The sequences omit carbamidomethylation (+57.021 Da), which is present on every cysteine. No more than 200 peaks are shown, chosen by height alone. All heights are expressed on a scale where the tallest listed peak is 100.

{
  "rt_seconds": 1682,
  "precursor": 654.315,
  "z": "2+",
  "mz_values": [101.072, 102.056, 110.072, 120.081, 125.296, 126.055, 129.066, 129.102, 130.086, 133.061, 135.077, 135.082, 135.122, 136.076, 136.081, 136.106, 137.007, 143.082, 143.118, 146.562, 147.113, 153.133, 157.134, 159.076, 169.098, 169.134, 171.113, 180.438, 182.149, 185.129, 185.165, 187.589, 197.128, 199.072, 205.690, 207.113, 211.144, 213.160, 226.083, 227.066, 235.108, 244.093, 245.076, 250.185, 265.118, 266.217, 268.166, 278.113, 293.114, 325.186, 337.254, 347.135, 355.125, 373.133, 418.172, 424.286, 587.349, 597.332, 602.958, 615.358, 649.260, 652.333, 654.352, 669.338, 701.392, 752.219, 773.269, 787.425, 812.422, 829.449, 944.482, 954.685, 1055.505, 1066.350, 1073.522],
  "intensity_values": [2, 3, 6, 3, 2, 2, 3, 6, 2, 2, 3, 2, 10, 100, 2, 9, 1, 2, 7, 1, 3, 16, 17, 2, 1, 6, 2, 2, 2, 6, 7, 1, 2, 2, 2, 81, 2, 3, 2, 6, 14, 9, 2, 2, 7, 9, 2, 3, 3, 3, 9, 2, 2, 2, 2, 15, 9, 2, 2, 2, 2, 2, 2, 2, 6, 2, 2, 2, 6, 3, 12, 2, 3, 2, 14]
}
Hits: {"AYEDQNYSALK[Label:13C(6)]": "99%"}
PTMs: a heavy SILAC label on K11; Share of listed intensity explained: 77%; Bond coverage: 9 of 10; Organism: Mus musculus; Precursor neutral mass: 1306.615 Da
What each peak is: 153.133 y_1; 266.217 y_2; 337.254 y_3; 424.286 y_4; 587.349 y_5; 701.392 y_6; 829.449 y_7; 944.482 y_8; 1073.522 y_9; 235.108 b_2; 135.122 y_1-18; 136.106 y_1-17; 812.422 y_7-17; 1055.505 y_9-18; 207.113 a_2; 157.134 AL-28 internal; 159.076 SA internal; 185.129 AL internal; 227.066 ED-18 internal; 244.093 DQ internal; 245.076 ED internal; 265.118 YE-28 internal; 278.113 NY internal; 293.114 YE internal; 355.125 EDQ-18 internal; 373.133 EDQ internal; 101.072 immonium Q; 102.056 immonium E; 136.076 immonium Y

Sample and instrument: Organism of origin: Mus musculus. Experimental condition: treatment: germ-free. The digesting enzyme was trypsin. The fragments were produced by HCD.